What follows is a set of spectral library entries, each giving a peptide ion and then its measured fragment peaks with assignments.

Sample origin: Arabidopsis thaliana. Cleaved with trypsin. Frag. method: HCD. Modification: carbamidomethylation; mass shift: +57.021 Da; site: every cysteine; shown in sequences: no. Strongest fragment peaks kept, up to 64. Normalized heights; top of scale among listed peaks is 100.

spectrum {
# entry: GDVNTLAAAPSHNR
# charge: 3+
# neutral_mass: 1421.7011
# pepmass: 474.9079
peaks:
picco 127.050 int. 6
picco 129.102 int. 9
picco 130.086 int. 6
picco 131.081 int. 3
picco 136.075 int. 10
picco 143.081 int. 9
picco 143.117 int. 4
picco 147.113 int. 7
picco 157.060 int. 13
picco 159.113 int. 3
picco 166.061 int. 5
picco 173.055 int. 5 "b2"
picco 173.091 int. 4
picco 175.071 int. 10
picco 175.119 int. 15 "y1"
picco 178.221 int. 100
picco 178.240 int. 22
picco 181.541 int. 3
picco 185.128 int. 5
picco 185.164 int. 4
picco 187.107 int. 4
picco 187.144 int. 17
picco 188.103 int. 4
picco 201.123 int. 3
picco 203.065 int. 14
picco 203.084 int. 3
picco 214.118 int. 4 "AAA internal"
picco 215.139 int. 5
picco 216.097 int. 8
picco 221.106 int. 3
picco 251.149 int. 7
picco 255.145 int. 7
picco 263.332 int. 3
picco 270.146 int. 4
picco 272.171 int. 29
picco 283.174 int. 3
picco 284.161 int. 3
picco 289.163 int. 3 "y2"
picco 297.154 int. 3
picco 305.656 int. 13 "y5++"
picco 311.171 int. 4 "AAAP internal"
picco 316.151 int. 6
picco 329.181 int. 4 "NTL internal"
picco 336.176 int. 3
picco 369.206 int. 4
picco 371.240 int. 14
picco 463.227 int. 3
picco 484.324 int. 35
picco 513.252 int. 10 "y4"
picco 556.810 int. 3
picco 593.280 int. 5 "y5-NH3"
picco 599.351 int. 12
picco 600.363 int. 4
picco 610.306 int. 35 "y5"
picco 612.318 int. 4
picco 630.345 int. 5
picco 671.346 int. 20
picco 681.341 int. 13 "y6"
picco 686.383 int. 13
picco 748.079 int. 3
picco 752.378 int. 18 "y7"
picco 806.401 int. 4
picco 823.416 int. 25 "y8"
picco 936.487 int. 4
}
Confidence: 99%

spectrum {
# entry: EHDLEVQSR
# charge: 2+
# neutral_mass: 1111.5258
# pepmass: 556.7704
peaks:
picco 110.071 int. 21 "Imm-H"
picco 112.087 int. 2 "Imm-R-NH3"
picco 114.837 int. 1
picco 129.102 int. 9
picco 129.111 int. 1
picco 130.086 int. 3
picco 147.112 int. 3
picco 156.077 int. 2
picco 158.092 int. 3 "y1-NH3"
picco 159.076 int. 2
picco 166.060 int. 5
picco 175.118 int. 8 "y1"
picco 176.081 int. 4
picco 178.200 int. 3
picco 178.227 int. 100
picco 185.787 int. 2
picco 201.124 int. 2 "DL-CO internal"
picco 204.076 int. 3
picco 217.082 int. 2
picco 221.103 int. 25
picco 228.134 int. 2 "VQ internal"
picco 229.118 int. 3 "DL internal"
picco 231.089 int. 2
picco 239.114 int. 5 "a2"
picco 244.166 int. 3
picco 245.124 int. 4 "y2-NH3"
picco 249.098 int. 28 "b2-H2O"
picco 250.081 int. 5
picco 253.093 int. 7 "HD internal"
picco 262.151 int. 4 "y2"
picco 267.109 int. 21 "b2"
picco 270.108 int. 5
picco 288.120 int. 2
picco 293.035 int. 2
picco 355.171 int. 2
picco 356.159 int. 2
picco 358.162 int. 4 "DLE internal"
picco 364.126 int. 27 "b3-H2O"
picco 373.181 int. 2 "y3-NH3"
picco 382.137 int. 11 "b3"
picco 390.209 int. 8 "y3"
picco 449.214 int. 4
picco 477.210 int. 4 "b4-H2O"
picco 483.246 int. 3 "y8-H2O++"
picco 486.306 int. 6
picco 489.279 int. 18 "y4"
picco 492.248 int. 11 "y8++"
picco 539.256 int. 4
picco 547.767 int. 3 "prec-H2O++"
picco 600.306 int. 3 "y5-H2O"
picco 606.249 int. 5 "b5-H2O"
picco 618.322 int. 26 "y5"
picco 694.364 int. 2
picco 712.399 int. 9
picco 731.405 int. 34 "y6"
picco 764.484 int. 2
picco 806.038 int. 2
picco 828.413 int. 4
picco 846.431 int. 66 "y7"
}
Confidence: 99%

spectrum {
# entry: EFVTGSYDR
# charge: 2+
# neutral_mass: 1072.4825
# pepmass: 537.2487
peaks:
picco 102.055 int. 3 "a1"
picco 110.071 int. 2
picco 112.087 int. 2 "Imm-R-NH3"
picco 116.070 int. 2
picco 120.081 int. 28 "Imm-F"
picco 128.107 int. 2
picco 129.102 int. 6
picco 131.081 int. 1 "TG-CO internal"
picco 136.075 int. 7 "Imm-Y"
picco 141.065 int. 1 "TG-H2O internal"
picco 147.113 int. 3
picco 158.092 int. 4 "y1-NH3"
picco 159.076 int. 3 "TG internal"
picco 173.128 int. 4 "VT-CO internal"
picco 175.119 int. 29 "y1"
picco 177.067 int. 2
picco 178.215 int. 27
picco 178.235 int. 37
picco 186.091 int. 5
picco 191.118 int. 2
picco 199.181 int. 2
picco 201.123 int. 9 "VT internal"
picco 204.102 int. 4
picco 217.098 int. 2
picco 219.149 int. 5
picco 223.108 int. 2
picco 231.113 int. 25
picco 246.108 int. 4 "TGS internal"
picco 249.123 int. 63 "a2"
picco 249.153 int. 3
picco 259.108 int. 10 "b2-H2O"
picco 262.120 int. 3
picco 273.120 int. 5 "y2-NH3"
picco 277.118 int. 23 "b2"
picco 279.096 int. 3 "YD internal"
picco 287.081 int. 2
picco 290.112 int. 2
picco 290.146 int. 3 "y2"
picco 330.181 int. 2
picco 340.657 int. 1 "y6-H2O++"
picco 358.175 int. 2 "b3-H2O"
picco 374.156 int. 1
picco 423.154 int. 1 "GSYD internal"
picco 436.186 int. 4 "y3-NH3"
picco 441.211 int. 3
picco 453.209 int. 5 "y3"
picco 459.223 int. 3 "b4-H2O"
picco 523.214 int. 2 "y4-NH3"
picco 529.298 int. 4
picco 540.242 int. 12 "y4"
picco 579.252 int. 4 "y5-H2O"
picco 580.239 int. 3 "y5-NH3"
picco 597.264 int. 57 "y5"
picco 654.283 int. 6
picco 663.280 int. 1
picco 680.302 int. 7 "y6-H2O"
picco 681.292 int. 5
picco 698.311 int. 100 "y6"
picco 708.296 int. 3
picco 753.369 int. 2
picco 768.318 int. 2
picco 779.367 int. 6 "y7-H2O"
picco 797.380 int. 41 "y7"
picco 843.464 int. 1
}
Confidence: 99%

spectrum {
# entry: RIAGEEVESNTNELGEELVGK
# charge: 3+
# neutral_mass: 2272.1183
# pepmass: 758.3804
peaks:
picco 157.097 int. 1
picco 159.092 int. 2
picco 178.210 int. 10
picco 178.230 int. 100
picco 181.098 int. 2
picco 187.071 int. 2
picco 187.344 int. 1
picco 191.117 int. 2 "b4-NH3++"
picco 199.179 int. 3
picco 201.123 int. 3
picco 204.135 int. 7 "y2"
picco 216.095 int. 2
picco 229.119 int. 6
picco 244.093 int. 2
picco 244.166 int. 2
picco 249.125 int. 3
picco 252.528 int. 2
picco 292.130 int. 2
picco 300.157 int. 4 "ELG internal"
picco 300.858 int. 2
picco 303.203 int. 3 "y3"
picco 316.115 int. 3 "GEE internal"
picco 333.182 int. 2
picco 334.139 int. 2
picco 429.197 int. 2 "ELGE internal"
picco 438.755 int. 2
picco 510.507 int. 2
picco 514.780 int. 2
picco 527.293 int. 2 "b5"
picco 656.338 int. 15 "b6"
picco 667.372 int. 2
picco 727.405 int. 3 "a7"
picco 731.394 int. 9 "y7"
picco 755.399 int. 8 "b7"
picco 844.474 int. 5 "y8"
picco 856.450 int. 4 "a8"
picco 882.438 int. 2
picco 884.446 int. 11 "b8"
picco 943.486 int. 2 "a9"
picco 953.469 int. 2 "b9-H2O"
picco 971.482 int. 5 "b9"
picco 972.462 int. 2
picco 973.516 int. 3 "y9"
picco 996.476 int. 3
picco 997.464 int. 3
picco 1067.517 int. 5 "b10-H2O"
picco 1068.501 int. 6 "b10-NH3"
picco 1085.519 int. 5 "b10"
picco 1142.551 int. 2
picco 1215.566 int. 3
picco 1224.597 int. 2
picco 1429.634 int. 2 "b13"
}
Confidence: 99%

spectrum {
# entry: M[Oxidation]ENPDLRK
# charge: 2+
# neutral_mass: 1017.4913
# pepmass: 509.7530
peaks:
picco 129.102 int. 15 "y1-H2O"
picco 130.086 int. 4 "y1-NH3"
picco 140.070 int. 3
picco 147.112 int. 8 "y1"
picco 157.061 int. 5
picco 167.081 int. 6
picco 175.118 int. 4
picco 178.221 int. 56
picco 178.241 int. 9
picco 185.056 int. 5
picco 185.092 int. 21
picco 195.076 int. 7
picco 212.103 int. 4 "NP internal"
picco 213.087 int. 22 "b2-CH4SO"
picco 231.080 int. 3
picco 244.165 int. 11
picco 249.090 int. 31 "a2"
picco 253.166 int. 4
picco 254.077 int. 6
picco 259.074 int. 20 "b2-H2O"
picco 264.098 int. 4
picco 270.191 int. 4 "LR internal"
picco 276.101 int. 7
picco 277.085 int. 31 "b2"
picco 282.107 int. 4
picco 286.188 int. 4 "y2-NH3"
picco 288.203 int. 38
picco 299.135 int. 5
picco 303.214 int. 7 "y2"
picco 309.121 int. 3
picco 310.103 int. 6
picco 314.693 int. 14 "y5++"
picco 327.129 int. 21 "b3-CH4SO"
picco 363.203 int. 3 "y6-NH3++"
picco 371.714 int. 6 "y6++"
picco 373.115 int. 3 "b3-H2O"
picco 391.128 int. 16 "b3"
picco 399.274 int. 5 "y3-NH3"
picco 416.298 int. 100 "y3"
picco 441.227 int. 4
picco 455.226 int. 6
picco 469.244 int. 5
picco 477.753 int. 9 "prec-CH4SO++"
picco 482.272 int. 7 "PDLR internal"
picco 500.283 int. 22
picco 501.294 int. 3
picco 531.324 int. 11 "y4"
picco 596.313 int. 3
picco 597.299 int. 3
picco 610.369 int. 5 "y5-H2O"
picco 611.353 int. 8 "y5-NH3"
picco 614.325 int. 15
picco 628.378 int. 95 "y5"
picco 669.313 int. 7
picco 697.406 int. 3
picco 708.364 int. 3
picco 725.392 int. 18 "y6-NH3"
picco 742.420 int. 49 "y6"
picco 753.361 int. 5
picco 853.451 int. 5 "y7-H2O"
picco 854.443 int. 7 "y7-NH3"
picco 864.421 int. 5
picco 871.461 int. 18 "y7"
picco 881.448 int. 17
}
Confidence: 99%